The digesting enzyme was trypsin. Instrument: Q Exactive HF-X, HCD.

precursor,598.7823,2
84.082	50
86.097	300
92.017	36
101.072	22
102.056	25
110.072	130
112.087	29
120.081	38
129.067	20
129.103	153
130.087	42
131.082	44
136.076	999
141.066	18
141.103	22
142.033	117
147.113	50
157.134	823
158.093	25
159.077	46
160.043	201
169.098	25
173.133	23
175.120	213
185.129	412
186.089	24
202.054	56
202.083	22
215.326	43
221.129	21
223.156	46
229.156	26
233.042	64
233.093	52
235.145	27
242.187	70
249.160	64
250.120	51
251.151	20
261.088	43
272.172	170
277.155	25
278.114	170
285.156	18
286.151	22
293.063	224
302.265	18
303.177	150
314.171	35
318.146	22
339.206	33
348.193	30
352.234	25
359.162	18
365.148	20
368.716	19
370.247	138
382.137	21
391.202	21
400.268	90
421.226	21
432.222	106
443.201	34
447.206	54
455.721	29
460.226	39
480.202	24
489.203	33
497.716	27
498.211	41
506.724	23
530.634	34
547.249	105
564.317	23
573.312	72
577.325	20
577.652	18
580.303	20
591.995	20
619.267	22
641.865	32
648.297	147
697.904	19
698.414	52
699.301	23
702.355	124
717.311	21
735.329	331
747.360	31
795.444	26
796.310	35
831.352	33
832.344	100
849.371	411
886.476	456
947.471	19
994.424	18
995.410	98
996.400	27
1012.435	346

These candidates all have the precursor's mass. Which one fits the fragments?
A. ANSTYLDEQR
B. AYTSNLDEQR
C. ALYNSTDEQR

C, i.e. ALYNSTDEQR.

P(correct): 99%
Fragment assignments: L/I immonium (86.10), Q immonium (101.07), E immonium (102.06), R-17 immonium (112.09), Y immonium (136.08), a2 (157.13), y1-17 (158.09), y1 (175.12), b2 (185.13), internal-NS (202.08), internal-LY-28 (249.16), internal-YN-28 (250.12), internal-LY (277.16), internal-YN (278.11), y2-17 (286.15), y2 (303.18), b3 (348.19), y6-18^2 (359.16), internal-YNS (365.15), internal-LYN (391.20), y3 (432.22), y8-18^2 (497.72), y8-17^2 (498.21), y8^2 (506.72), y4 (547.25), y5 (648.30), y6 (735.33), y7-17 (832.34), y7 (849.37), y8-18 (994.42), y8-17 (995.41), y8 (1012.44)